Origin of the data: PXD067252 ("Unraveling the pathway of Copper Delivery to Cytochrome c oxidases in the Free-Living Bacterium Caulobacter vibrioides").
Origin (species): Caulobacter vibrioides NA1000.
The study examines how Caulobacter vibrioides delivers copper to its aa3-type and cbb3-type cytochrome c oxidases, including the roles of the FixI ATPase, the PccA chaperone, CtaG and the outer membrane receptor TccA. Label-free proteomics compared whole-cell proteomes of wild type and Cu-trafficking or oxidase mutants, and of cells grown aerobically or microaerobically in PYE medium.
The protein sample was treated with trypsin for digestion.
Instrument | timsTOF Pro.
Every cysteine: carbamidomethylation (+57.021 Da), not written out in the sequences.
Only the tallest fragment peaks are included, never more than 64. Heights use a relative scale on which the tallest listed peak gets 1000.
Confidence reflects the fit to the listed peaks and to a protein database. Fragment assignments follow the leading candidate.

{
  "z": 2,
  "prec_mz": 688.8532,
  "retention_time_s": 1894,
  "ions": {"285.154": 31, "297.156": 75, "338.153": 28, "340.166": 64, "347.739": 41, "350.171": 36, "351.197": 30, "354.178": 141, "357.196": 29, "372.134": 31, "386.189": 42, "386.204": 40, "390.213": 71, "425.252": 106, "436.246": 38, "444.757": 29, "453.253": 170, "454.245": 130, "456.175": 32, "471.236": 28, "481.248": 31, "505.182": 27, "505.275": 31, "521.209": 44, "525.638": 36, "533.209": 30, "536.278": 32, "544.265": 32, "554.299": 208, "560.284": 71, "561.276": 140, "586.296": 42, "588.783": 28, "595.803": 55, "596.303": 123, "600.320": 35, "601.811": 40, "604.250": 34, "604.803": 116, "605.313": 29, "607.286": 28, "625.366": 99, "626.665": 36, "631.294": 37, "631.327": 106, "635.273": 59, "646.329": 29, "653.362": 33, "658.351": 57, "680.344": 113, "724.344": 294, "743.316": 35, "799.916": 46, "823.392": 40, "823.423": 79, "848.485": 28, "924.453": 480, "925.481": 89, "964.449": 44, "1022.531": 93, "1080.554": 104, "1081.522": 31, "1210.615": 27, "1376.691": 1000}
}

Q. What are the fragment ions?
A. 390.213 is y3 +WGK, 561.276 is y5 +GN, 724.344 is y6 +Y, 823.423 is y7 +V, 924.453 is y8 +T, 1080.554 is y10 +GV, 604.803 is y11²⁺ +Q, 297.156 is b3 +PAQ, 354.178 is b4 +G, 453.253 is b5 +V, 554.299 is b6 +T, 653.362 is b7 +V, 595.803 is y11-H2O²⁺, 596.303 is y11-NH3²⁺, 631.327 is y12-H2O²⁺, 536.278 is b6-H2O, 425.252 is a5, 625.366 is a7, 680.344 is prec-NH3²⁺, 1376.691 is prec, 285.154 is int(QGV), 386.204 is int(QGVT)

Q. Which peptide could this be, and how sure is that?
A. PAQGVTVYGNWGK (prob. 99%)

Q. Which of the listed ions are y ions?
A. y3, y5, y6, y7, y8, y10 and y11.

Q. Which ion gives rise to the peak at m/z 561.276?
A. The peak at m/z 561.276 comes from y5, that is, the last 5 residues (GNWGK), charge 1+.